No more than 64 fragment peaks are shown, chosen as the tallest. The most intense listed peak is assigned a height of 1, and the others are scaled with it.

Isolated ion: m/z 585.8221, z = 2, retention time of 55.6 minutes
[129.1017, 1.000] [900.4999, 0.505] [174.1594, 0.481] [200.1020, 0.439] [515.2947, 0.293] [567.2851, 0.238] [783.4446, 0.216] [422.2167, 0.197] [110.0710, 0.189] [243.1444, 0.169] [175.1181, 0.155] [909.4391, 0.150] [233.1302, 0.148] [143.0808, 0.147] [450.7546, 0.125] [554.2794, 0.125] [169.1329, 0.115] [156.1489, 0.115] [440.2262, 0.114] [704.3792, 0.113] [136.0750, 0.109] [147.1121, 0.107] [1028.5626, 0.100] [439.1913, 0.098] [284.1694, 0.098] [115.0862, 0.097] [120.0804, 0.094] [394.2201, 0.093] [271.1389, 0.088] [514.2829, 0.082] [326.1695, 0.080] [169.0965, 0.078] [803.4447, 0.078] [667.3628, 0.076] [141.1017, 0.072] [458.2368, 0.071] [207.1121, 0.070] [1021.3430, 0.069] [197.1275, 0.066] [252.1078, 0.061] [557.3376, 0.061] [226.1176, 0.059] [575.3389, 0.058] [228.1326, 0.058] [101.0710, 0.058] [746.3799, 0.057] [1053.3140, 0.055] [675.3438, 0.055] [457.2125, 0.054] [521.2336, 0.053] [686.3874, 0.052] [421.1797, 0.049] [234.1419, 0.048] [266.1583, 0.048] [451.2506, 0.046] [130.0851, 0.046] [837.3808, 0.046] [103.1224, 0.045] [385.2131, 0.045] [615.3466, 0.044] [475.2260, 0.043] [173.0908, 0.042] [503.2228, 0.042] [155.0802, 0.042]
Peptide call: AAGAPVEVEISK
Estimated probability: 0.99
Modifications: none
Molecular formula: C51H87N13O18
Monoisotopic mass: 1169.6292 Da
Precursor mass error: +0.4 ppm
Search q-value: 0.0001
Source protein: Ubiquinol-cytochrome c reductase iron-sulfur subunit (VC_0573, Q9KUE8)
Position in protein: 45-56
Marked peaks: y1-H2O at 129.1017, y8 at 900.4999, b3 at 200.1020, a4 at 243.1444, b2 at 143.0808, y8++ at 450.7546, int(PVEVE) at 554.2794, y6 at 704.3792, y1 at 147.1121, y10 at 1028.5626, a2 at 115.0862, b4 at 271.1389, int(PVE) at 326.1695, y7 at 803.4447, int(PVEVEI) at 667.3628, int(GAP) at 226.1176, y5 at 575.3389, y2 at 234.1419, y1-NH3 at 130.0851

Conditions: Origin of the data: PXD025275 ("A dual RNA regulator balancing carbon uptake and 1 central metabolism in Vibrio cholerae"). Species sampled: Vibrio cholerae O1 biovar El Tor str. N16961. Experimental condition: material: cell lysate immunoprecipitate; genotype: wild type with empty vector control; treatment: anti-FLAG pull-down; medium: LB; time: mid-log phase. The digest was prepared with trypsin. Instrument: Q Exactive Plus; fragmentation: HCD.